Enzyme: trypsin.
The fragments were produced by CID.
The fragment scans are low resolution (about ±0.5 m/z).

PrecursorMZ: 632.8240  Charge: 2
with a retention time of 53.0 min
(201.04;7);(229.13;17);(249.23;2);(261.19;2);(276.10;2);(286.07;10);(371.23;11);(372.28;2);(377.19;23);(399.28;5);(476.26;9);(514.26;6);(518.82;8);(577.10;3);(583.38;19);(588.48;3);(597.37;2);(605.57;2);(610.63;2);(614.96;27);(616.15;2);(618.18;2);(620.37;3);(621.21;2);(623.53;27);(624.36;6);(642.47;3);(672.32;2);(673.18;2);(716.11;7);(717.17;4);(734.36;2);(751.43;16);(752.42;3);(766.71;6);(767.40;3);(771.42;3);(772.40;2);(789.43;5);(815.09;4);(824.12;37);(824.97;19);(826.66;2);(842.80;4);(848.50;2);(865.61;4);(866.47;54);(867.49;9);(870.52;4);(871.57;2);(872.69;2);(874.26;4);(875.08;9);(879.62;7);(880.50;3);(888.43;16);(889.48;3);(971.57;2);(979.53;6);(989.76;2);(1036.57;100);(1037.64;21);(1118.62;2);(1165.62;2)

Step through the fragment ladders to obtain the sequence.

The precursor ion (m/z 632.8240, charge 2+) has a neutral mass of 1263.633 Da.

Beginning at water plus a proton (19.018), read the y ions from the C-terminus:
y ion 377.19: +358.17 = a gap, left open
y ion 476.26: +99.07 = V
y ion 751.43: +275.17 = perhaps F + K/Q, or K/Q + M(+15.99) (order unknown)
y ion 866.47: +115.04 = D
y ion 979.53: +113.06 = L/I
y ion 1036.57: +57.04 = G
y ion 1165.62: +129.05 = E
Step from the last y ion to MH+: 99.02 = V

With a proton (1.007) as the starting point, the b ladder from the N-terminus reads:
b2 229.13: +228.12 = perhaps D + L/I, or E + V, or M + P, or N + N (order unknown)
b3 286.07: +56.94 = G
b4 399.28: +113.21 = L/I
b5 514.26: +114.98 = D
b6 642.47: +128.21 = K/Q
b7 789.43: +146.96 = F
b8 888.43: +99.00 = V
b10 1118.62: +230.19 = perhaps D + D, or E + T, or M + V (order unknown)
Last b ion to whole peptide (MH+, less water): 128.01 = K/Q

Together the steps give VEGLD(K/Q)FV<230.19>(K/Q), with each open stretch written as its mass. L is written for L/I.

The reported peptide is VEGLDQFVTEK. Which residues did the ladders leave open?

230.19 Da is TE, whose residues add up to 230.090.
Calculated mass 1263.635 Da; observed 1263.633 Da.

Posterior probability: 99%
Peak identities: 377.19 y3, 476.26 y4, 751.43 y6, 866.47 y7, 979.53 y8, 1036.57 y9, 518.82 y9^2, 1165.62 y10, 583.38 y10^2, 229.13 b2, 286.07 b3, 399.28 b4, 514.26 b5, 642.47 b6, 789.43 b7, 888.43 b8, 1118.62 b10, 848.50 y7-H2O, 771.42 b7-H2O, 870.52 b8-H2O, 201.04 a2, 371.23 a4, 752.42 y6 M+1, 867.49 y7 M+1, 889.48 b8 M+1, 1037.64 y9 M+1